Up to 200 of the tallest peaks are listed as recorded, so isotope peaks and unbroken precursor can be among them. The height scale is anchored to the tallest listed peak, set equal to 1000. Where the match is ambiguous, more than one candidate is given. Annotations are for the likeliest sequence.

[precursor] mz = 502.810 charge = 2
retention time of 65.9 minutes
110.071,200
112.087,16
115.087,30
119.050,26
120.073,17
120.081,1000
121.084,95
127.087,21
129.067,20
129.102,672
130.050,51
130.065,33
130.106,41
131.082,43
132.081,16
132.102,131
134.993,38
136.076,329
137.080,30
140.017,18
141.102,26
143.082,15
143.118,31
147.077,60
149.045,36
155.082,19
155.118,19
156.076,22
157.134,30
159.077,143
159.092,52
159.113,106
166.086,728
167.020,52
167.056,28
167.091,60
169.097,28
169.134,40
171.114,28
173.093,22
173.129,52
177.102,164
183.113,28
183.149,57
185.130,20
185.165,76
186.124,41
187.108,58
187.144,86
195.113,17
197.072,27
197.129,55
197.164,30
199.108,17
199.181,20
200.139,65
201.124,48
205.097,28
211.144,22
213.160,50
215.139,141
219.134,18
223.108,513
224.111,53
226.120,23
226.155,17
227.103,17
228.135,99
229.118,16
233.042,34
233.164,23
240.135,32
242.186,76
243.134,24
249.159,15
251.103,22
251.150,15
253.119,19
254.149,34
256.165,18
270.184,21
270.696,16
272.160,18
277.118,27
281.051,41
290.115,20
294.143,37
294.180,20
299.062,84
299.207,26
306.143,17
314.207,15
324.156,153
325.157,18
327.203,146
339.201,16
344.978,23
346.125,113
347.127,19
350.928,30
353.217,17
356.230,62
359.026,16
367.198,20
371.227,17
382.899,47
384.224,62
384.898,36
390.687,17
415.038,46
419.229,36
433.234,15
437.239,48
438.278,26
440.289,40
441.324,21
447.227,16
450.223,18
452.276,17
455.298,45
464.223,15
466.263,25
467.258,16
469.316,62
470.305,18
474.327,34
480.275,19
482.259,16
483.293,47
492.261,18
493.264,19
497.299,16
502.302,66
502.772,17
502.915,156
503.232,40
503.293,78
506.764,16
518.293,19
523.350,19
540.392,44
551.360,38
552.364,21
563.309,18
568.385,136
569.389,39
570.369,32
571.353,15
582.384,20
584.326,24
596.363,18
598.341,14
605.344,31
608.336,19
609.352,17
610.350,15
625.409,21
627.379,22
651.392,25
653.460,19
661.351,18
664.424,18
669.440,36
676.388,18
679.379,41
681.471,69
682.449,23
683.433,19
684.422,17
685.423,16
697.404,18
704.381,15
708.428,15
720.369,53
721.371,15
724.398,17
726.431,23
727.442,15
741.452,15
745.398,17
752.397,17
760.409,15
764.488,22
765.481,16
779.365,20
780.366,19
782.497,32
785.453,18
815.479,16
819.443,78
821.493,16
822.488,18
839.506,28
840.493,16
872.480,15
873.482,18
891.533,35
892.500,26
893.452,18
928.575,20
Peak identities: 166.09 y1+, 223.11 y2+, 324.16 y3+, 437.24 y4+, 891.53 y8+, 242.19 b2+, 356.23 b3+, 469.32 b4+, 568.39 b5+, 681.47 b6+, 205.10 y2-H2O+, 306.14 y3-H2O+, 419.23 y4-H2O+, 518.29 y5-H2O+, 339.20 b3-NH3+, 226.16 b4-H2O++, 551.36 b5-NH3+, 765.48 b7-NH3+, 540.39 a5+, 254.15 LTG-H2O internal, 272.16 LTG internal, 314.21 VLT internal, 327.20 NLV internal, 371.23 VLTG internal, 440.29 NLVL internal, 455.30 KNLV internal, 120.08 F immonium, 121.08 F immonium isotope, 167.09 y1+ isotope, 224.11 y2+ isotope, 325.16 y3+ isotope, 552.36 b5-NH3+ isotope, 569.39 b5+ isotope
Best candidate: LKNLVLTGF
Probability: 99%
Chemical formula: C48H81N11O12 | Theoretical neutral mass: 1003.6066 Da | Explained intensity: 36% | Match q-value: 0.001 | Organism: Homo sapiens | Measured neutral mass: 1003.605 Da

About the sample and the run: Species in the dataset: Escherichia coli and Homo sapiens. Recorded for this sample: strain: A549; material: cells. Was there a digestion step? No, the peptides were measured without protease treatment. Fragmentation was carried out by HCD, with Orbitrap Exploris 480 as the instrument.